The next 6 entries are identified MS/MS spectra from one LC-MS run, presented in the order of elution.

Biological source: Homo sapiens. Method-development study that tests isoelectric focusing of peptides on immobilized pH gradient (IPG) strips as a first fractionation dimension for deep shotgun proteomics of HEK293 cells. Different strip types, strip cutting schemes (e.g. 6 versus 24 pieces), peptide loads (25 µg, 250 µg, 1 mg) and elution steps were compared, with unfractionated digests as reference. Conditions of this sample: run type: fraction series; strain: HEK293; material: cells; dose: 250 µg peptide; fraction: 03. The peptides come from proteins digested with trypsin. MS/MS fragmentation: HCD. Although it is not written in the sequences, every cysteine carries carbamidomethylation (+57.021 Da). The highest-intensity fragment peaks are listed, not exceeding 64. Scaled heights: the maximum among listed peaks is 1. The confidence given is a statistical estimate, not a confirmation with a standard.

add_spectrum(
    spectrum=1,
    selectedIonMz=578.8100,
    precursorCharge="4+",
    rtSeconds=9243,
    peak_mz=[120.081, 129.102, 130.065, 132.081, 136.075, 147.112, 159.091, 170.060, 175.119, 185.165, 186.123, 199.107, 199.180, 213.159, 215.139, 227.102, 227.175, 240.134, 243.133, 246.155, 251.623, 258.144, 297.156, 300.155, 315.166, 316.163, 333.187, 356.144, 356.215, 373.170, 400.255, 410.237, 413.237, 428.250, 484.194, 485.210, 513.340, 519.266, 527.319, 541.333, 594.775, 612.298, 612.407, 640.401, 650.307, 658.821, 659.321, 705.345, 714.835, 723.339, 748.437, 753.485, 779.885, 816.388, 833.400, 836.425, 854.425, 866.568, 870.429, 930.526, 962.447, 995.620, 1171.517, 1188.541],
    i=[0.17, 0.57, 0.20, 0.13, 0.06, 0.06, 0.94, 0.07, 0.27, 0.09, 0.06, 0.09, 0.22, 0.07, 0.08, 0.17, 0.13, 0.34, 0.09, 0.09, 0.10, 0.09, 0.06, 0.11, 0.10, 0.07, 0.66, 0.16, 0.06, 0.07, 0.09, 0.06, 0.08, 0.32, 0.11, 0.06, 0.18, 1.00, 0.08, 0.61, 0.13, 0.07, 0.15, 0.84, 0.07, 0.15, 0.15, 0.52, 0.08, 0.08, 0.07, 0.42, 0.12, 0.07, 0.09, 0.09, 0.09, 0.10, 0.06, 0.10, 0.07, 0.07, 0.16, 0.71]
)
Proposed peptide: KGEILVIIEKPEEQWWSAR isolated at M+1
Probability: 90%
Other contenders: nothing close
Formula: C107H167N27O30 | Protein: Crk-like protein (CRKL, P46109) | Order not shown by the fragments: K1-G2, P11-E12
Peak assignments: 175.119 -> y1 | 246.155 -> y2 | 333.187 -> y3 | 519.266 -> y4 | 705.345 -> y5 | 833.400 -> y6 | 962.447 -> y7 | 1188.541 -> y9 | 594.775 -> y9^2 | 658.821 -> y10^2 | 723.339 -> y11^2 | 779.885 -> y12^2 | 836.425 -> y13^2 | 186.123 -> b2 | 315.166 -> b3 | 428.250 -> b4 | 541.333 -> b5 | 640.401 -> b6 | 753.485 -> b7 | 866.568 -> b8 | 995.620 -> b9 | 316.163 -> y3-NH3 | 251.623 -> y4-NH3^2 | 1171.517 -> y9-NH3 | 650.307 -> y10-NH3^2 | 714.835 -> y11-NH3^2 | 297.156 -> b3-H2O | 410.237 -> b4-H2O | 400.255 -> a4 | 513.340 -> a5 | 612.407 -> a6 | 185.165 -> internal-LV-CO | 199.107 -> internal-PE-CO | 199.180 -> internal-IL-CO | 213.159 -> internal-LV | 215.139 -> internal-EI-CO | 227.102 -> internal-PE | 227.175 -> internal-IL | 240.134 -> internal-EK-H2O | 243.133 -> internal-EI | 258.144 -> internal-EK | 300.155 -> internal-GEI | 356.144 -> internal-PEE | 356.215 -> internal-EIL | 413.237 -> internal-GEIL | 159.091 -> immonium W | 659.321 -> y10^2 isotope

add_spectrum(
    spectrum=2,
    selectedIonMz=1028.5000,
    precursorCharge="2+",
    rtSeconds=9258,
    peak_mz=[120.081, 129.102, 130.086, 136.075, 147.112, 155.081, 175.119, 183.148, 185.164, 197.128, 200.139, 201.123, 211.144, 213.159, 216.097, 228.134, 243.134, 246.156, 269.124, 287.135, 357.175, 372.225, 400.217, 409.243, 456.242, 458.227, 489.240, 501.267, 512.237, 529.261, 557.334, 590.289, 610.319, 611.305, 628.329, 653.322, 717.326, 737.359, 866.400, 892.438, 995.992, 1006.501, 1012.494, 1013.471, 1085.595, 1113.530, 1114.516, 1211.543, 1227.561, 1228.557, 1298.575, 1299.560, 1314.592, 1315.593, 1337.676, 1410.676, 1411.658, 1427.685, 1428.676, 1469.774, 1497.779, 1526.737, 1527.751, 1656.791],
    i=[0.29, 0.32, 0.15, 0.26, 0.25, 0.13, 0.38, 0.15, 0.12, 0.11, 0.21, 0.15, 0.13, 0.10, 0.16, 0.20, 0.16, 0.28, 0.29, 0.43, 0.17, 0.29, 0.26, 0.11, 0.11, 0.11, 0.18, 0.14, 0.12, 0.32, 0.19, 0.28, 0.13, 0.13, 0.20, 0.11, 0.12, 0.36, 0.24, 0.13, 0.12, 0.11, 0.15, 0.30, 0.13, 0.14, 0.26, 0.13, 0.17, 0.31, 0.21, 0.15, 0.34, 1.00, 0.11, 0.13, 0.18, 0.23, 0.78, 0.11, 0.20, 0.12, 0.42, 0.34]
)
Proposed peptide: ATNIEVLSNTFQ(+0.98)FTNEAR
Probability: 99%
Other contenders: nothing close
Formula: C89H138N24O32 | Protein: Cold shock domain-containing protein E1 (CSDE1, O75534) | Order not shown by the fragments: A1-N3, N15-E16
Peak assignments: 175.119 -> y1 | 246.156 -> y2 | 489.240 -> y4 | 590.289 -> y5 | 737.359 -> y6 | 866.400 -> y7 | 1013.471 -> y8 | 1114.516 -> y9 | 1228.557 -> y10 | 1315.593 -> y11 | 1428.676 -> y12 | 1527.751 -> y13 | 1656.791 -> y14 | 287.135 -> b3 | 400.217 -> b4 | 529.261 -> b5 | 628.329 -> b6 | 1298.575 -> y11-NH3 | 1410.676 -> y12-H2O | 1411.658 -> y12-NH3 | 155.081 -> b2-H2O | 269.124 -> b3-H2O | 512.237 -> b5-NH3 | 610.319 -> b6-H2O | 611.305 -> b6-NH3 | 372.225 -> a4 | 501.267 -> a5 | 185.164 -> internal-VL-CO | 200.139 -> internal-NI-CO | 201.123 -> internal-LS | 213.159 -> internal-VL | 216.097 -> internal-TN | 228.134 -> internal-NI | 243.134 -> internal-IE | 357.175 -> internal-NIE | 456.242 -> internal-NIEV | 458.227 -> internal-TNIE | 120.081 -> immonium F

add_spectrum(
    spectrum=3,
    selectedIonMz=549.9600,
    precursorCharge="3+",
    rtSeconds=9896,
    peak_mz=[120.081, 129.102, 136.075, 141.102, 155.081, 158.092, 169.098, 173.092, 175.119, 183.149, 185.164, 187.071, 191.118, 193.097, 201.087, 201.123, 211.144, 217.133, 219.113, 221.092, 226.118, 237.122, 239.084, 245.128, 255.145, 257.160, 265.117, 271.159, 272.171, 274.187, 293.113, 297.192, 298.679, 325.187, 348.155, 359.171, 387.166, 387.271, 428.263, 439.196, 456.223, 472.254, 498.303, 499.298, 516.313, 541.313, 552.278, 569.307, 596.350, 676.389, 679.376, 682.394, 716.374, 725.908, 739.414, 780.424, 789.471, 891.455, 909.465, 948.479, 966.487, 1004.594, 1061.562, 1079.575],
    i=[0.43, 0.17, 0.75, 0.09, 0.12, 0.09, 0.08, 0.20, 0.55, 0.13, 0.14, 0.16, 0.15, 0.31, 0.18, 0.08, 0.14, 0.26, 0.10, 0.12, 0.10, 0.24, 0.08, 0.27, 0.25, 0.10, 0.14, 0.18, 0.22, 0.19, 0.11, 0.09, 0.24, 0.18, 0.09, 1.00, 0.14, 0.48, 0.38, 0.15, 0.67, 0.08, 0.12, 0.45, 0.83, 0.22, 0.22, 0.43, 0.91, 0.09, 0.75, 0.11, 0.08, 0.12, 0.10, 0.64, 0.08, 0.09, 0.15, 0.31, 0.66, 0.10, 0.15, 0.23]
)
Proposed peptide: PFNPLLGETYELVR
Probability: 99%
Other contenders: nothing close
Formula: C77H118N18O22 | Protein: Oxysterol-binding protein-related protein 1 (OSBPL1A, Q9BXW6) | Order not shown by the fragments: P1-F2
Peak assignments: 175.119 -> y1 | 274.187 -> y2 | 387.271 -> y3 | 516.313 -> y4 | 679.376 -> y5 | 780.424 -> y6 | 909.465 -> y7 | 966.487 -> y8 | 1079.575 -> y9 | 245.128 -> b2 | 359.171 -> b3 | 456.223 -> b4 | 569.307 -> b5 | 682.394 -> b6 | 739.414 -> b7 | 158.092 -> y1-NH3 | 257.160 -> y2-NH3 | 498.303 -> y4-H2O | 891.455 -> y7-H2O | 948.479 -> y8-H2O | 1061.562 -> y9-H2O | 439.196 -> b4-NH3 | 552.278 -> b5-NH3 | 217.133 -> a2 | 541.313 -> a5 | 183.149 -> internal-PL-CO | 187.071 -> internal-GE | 211.144 -> internal-PL | 237.122 -> internal-TY-CO | 265.117 -> internal-TY | 293.113 -> internal-YE | 325.187 -> internal-NPL | 472.254 -> internal-FNPL | 120.081 -> immonium F | 136.075 -> immonium Y

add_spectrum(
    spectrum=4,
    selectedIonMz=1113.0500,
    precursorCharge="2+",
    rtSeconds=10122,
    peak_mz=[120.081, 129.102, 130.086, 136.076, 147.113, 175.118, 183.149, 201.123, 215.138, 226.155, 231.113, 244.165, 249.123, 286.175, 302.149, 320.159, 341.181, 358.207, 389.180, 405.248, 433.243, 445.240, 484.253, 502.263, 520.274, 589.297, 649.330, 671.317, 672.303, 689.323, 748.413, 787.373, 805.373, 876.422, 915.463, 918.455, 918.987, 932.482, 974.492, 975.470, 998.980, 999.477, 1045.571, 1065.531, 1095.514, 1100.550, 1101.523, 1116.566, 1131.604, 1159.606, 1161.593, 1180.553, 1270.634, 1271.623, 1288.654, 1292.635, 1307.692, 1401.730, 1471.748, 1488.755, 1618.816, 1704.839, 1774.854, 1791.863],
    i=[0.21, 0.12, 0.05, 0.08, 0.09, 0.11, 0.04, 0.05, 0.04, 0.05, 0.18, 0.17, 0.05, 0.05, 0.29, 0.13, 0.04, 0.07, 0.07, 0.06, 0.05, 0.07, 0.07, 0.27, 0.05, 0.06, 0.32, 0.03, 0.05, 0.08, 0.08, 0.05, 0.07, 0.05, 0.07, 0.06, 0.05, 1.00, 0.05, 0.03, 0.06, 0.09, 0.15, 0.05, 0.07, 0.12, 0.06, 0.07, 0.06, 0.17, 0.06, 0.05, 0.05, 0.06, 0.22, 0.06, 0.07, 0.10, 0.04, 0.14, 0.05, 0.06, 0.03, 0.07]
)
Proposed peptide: FTALSSESIENLPSVFGSNPK isolated at M+1
Probability: 90%
Other contenders: nothing close
Formula: C99H154N24O34 | Protein: Golgi-specific brefeldin A-resistance guanine nucleotide exchange factor 1 (GBF1, Q92538) | Order not shown by the fragments: F1-T2, S6-E7, P13-V15
Peak assignments: 147.113 -> y1 | 244.165 -> y2 | 358.207 -> y3 | 445.240 -> y4 | 502.263 -> y5 | 649.330 -> y6 | 932.482 -> y9 | 1045.571 -> y10 | 1159.606 -> y11 | 1288.654 -> y12 | 1401.730 -> y13 | 1488.755 -> y14 | 1704.839 -> y16 | 1791.863 -> y17 | 249.123 -> b2 | 320.159 -> b3 | 433.243 -> b4 | 520.274 -> b5 | 1292.635 -> b12 | 129.102 -> y1-H2O | 130.086 -> y1-NH3 | 226.155 -> y2-H2O | 341.181 -> y3-NH3 | 484.253 -> y5-H2O | 915.463 -> y9-NH3 | 1270.634 -> y12-H2O | 1271.623 -> y12-NH3 | 1471.748 -> y14-NH3 | 1774.854 -> y17-NH3 | 231.113 -> b2-H2O | 302.149 -> b3-H2O | 589.297 -> b6-H2O | 805.373 -> b8-H2O | 918.455 -> b9-H2O | 405.248 -> a4 | 201.123 -> internal-LS | 286.175 -> internal-TAL | 120.081 -> immonium F

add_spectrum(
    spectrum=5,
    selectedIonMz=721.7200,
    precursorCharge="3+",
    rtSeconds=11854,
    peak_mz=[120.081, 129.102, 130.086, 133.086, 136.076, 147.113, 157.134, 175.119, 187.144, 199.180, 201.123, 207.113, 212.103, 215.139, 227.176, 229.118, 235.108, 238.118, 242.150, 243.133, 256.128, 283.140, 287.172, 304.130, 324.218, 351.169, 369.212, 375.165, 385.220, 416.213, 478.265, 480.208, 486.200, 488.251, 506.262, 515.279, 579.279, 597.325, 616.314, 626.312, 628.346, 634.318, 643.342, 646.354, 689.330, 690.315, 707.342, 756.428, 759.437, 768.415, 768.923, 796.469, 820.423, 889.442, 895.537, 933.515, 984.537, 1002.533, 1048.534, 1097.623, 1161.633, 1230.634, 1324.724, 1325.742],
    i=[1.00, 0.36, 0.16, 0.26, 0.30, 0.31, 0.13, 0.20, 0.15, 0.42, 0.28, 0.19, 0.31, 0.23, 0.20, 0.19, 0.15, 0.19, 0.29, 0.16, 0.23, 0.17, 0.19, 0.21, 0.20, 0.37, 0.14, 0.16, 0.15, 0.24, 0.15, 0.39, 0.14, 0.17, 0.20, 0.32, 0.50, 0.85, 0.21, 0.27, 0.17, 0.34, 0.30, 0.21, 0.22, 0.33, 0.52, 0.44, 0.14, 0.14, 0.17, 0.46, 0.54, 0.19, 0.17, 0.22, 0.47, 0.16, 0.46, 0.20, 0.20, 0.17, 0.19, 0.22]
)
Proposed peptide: FSSALQPGTLLDLLQVEGM(+15.99)K
Probability: 90%
Other contenders: nothing close
Formula: C96H159N23O31S | Protein: Vacuolar protein sorting-associated protein 37C (VPS37C, A5D8V6) | Order not shown by the fragments: F1-S2, S3-L5, P7-T9, G18-M19
Peak assignments: 147.113 -> y1 | 351.169 -> y3 | 480.208 -> y4 | 579.279 -> y5 | 707.342 -> y6 | 820.423 -> y7 | 933.515 -> y8 | 1048.534 -> y9 | 1161.633 -> y10 | 235.108 -> b2 | 506.262 -> b5 | 634.318 -> b6 | 889.442 -> b9 | 1002.533 -> b10 | 1230.634 -> b12 | 129.102 -> y1-H2O | 130.086 -> y1-NH3 | 287.172 -> y3-CH4SO | 416.213 -> y4-CH4SO | 515.279 -> y5-CH4SO | 643.342 -> y6-CH4SO | 689.330 -> y6-H2O | 690.315 -> y6-NH3 | 756.428 -> y7-CH4SO | 984.537 -> y9-CH4SO | 1097.623 -> y10-CH4SO | 304.130 -> b3-H2O | 375.165 -> b4-H2O | 488.251 -> b5-H2O | 616.314 -> b6-H2O | 207.113 -> a2 | 478.265 -> a5 | 187.144 -> internal-TL-CO | 199.180 -> internal-LL-CO | 201.123 -> internal-LD-CO | 215.139 -> internal-TL | 227.176 -> internal-LL | 229.118 -> internal-LD | 238.118 -> internal-PGT-H2O | 242.150 -> internal-LQ | 256.128 -> internal-PGT | 283.140 -> internal-QPG | 369.212 -> internal-PGTL | 597.325 -> internal-PGTLLD | 120.081 -> immonium F

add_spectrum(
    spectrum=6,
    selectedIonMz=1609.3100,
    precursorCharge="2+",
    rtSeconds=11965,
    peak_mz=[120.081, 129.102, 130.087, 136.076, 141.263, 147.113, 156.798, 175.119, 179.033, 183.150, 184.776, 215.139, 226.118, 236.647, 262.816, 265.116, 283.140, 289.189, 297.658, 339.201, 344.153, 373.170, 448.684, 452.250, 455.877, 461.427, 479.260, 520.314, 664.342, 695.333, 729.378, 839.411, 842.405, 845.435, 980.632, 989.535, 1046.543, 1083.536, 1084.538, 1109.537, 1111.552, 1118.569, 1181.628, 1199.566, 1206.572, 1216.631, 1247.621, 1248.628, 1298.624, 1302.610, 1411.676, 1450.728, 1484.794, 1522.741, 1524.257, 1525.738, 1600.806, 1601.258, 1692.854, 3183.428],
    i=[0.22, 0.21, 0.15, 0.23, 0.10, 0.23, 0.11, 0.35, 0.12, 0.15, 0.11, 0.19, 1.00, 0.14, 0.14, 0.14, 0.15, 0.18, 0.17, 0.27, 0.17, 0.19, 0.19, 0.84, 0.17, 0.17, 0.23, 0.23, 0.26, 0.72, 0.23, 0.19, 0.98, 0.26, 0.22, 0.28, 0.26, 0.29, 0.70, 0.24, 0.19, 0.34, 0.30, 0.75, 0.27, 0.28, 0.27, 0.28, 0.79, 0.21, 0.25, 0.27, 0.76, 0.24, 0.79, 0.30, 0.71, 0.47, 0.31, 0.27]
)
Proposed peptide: GLPQLGTLGAGNHYAEIQVVDEIFNEYAAK
Probability: 90%
Other contenders: nothing close
Formula: C145H221N37O46 | Protein: RNA-splicing ligase RtcB homolog (RTCB, Q9Y3I0) | Order not shown by the fragments: G1-L2, P3-Q4, L5-H13, Y14-A15, E16-I17, Q18-V19, E22-I23, N25-E26
Peak assignments: 147.113 -> y1 | 289.189 -> y3 | 452.250 -> y4 | 695.333 -> y6 | 842.405 -> y7 | 1084.538 -> y9 | 1199.566 -> y10 | 1298.624 -> y11 | 1525.738 -> y13 | 1411.676 -> y26^2 | 1524.257 -> y28^2 | 1216.631 -> b13 | 1450.728 -> b15 | 1692.854 -> b17 | 129.102 -> y1-H2O | 130.087 -> y1-NH3 | 1600.806 -> p-NH3^2 | 215.139 -> internal-TL | 226.118 -> internal-PQ | 339.201 -> internal-LPQ | 120.081 -> immonium F | 136.076 -> immonium Y